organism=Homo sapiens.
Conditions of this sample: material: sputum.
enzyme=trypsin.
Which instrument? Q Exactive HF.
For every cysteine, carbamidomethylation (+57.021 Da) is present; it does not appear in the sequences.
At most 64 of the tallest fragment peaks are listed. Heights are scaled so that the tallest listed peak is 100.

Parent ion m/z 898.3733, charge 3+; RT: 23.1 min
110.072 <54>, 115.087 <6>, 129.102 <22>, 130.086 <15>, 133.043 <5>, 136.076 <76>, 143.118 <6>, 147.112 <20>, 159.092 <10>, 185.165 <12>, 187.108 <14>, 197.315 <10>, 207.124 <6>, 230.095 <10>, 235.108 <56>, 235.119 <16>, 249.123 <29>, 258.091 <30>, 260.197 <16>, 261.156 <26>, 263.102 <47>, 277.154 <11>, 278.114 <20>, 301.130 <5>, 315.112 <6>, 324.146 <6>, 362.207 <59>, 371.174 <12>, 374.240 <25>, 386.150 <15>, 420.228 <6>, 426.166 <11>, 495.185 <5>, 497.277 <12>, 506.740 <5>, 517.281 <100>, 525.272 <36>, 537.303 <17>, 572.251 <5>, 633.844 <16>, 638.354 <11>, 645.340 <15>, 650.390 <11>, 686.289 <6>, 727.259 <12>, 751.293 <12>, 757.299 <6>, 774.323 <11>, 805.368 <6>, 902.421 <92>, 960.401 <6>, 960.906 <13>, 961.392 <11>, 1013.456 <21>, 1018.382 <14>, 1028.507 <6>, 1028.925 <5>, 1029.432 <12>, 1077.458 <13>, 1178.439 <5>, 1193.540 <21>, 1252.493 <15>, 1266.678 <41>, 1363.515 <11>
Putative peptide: DFYNPHGGCEWHYQPCGAPCLK (confident)
Modifications: only the fixed ones | Theoretical neutral mass: 2692.1046 Da | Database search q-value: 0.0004 | Species: Homo sapiens
Annotated peaks: 517.281 -> y4; 902.421 -> y8; 136.076 -> immonium Y; 235.108 -> a2; 110.072 -> immonium H; 263.102 -> b2; 258.091 -> PC internal; 129.102 -> y1-18; 1013.456 -> y9-17; 1193.540 -> y10; 147.112 -> y1; 278.114 -> YN internal; 235.119 -> PH internal; 260.197 -> y2; 130.086 -> y1-17; 386.150 -> QPC internal; 645.340 -> y6; 1077.458 -> y18^2; 371.174 -> PCL internal; 1029.432 -> y17^2 13C; 774.323 -> b6; 1363.515 -> b11; 426.166 -> b3; 159.092 -> immonium W; 230.095 -> PC-28 internal; 420.228 -> y3; 315.112 -> PCG internal; 757.299 -> b6-17; 207.124 -> PH-28 internal; 960.401 -> y16^2; 324.146 -> WH internal; 805.368 -> y7; 1028.925 -> y17^2; 301.130 -> HY internal; 133.043 -> immonium C(cam)